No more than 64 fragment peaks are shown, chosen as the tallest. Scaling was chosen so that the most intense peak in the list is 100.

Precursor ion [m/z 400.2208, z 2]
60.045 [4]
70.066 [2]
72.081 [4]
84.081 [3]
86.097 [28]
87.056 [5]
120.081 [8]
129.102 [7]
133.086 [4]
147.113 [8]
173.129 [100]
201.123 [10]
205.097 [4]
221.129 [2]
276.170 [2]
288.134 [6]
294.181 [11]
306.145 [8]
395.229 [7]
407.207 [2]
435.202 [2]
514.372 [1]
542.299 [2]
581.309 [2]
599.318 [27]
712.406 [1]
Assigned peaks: y1 +K = 147.113, y2 +F = 294.181, y3 +T = 395.229, y4 +F = 542.299, y5 +G = 599.318, y6 +L = 712.406, b2 +SL = 201.123, y1-H2O = 129.102, y2-H2O = 276.170, y5-H2O = 581.309, a1 = 60.045, a2 = 173.129, GF internal = 205.097, GFT-H2O internal = 288.134, GFT internal = 306.145, immonium K-NH3 = 84.081, immonium L/I = 86.097, immonium F = 120.081
Matches:
1. SLGFTFK, firm, 99%
Mods: none
Elemental formula: C39H58N8O10
Calculated monoisotopic mass: 798.4276 Da
Precursor mass error: -0.7 ppm
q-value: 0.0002
Organism: Mus musculus
Residues the ladder does not order: none

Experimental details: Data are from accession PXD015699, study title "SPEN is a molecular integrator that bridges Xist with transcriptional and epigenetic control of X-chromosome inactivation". The sample originates from Mus musculus. Sample conditions: material: nuclear extract; extract: GFP-trap immunoprecipitate. The peptides result from digestion with trypsin. The instrument in this experiment was Q Exactive HF-X; ions were fragmented by HCD.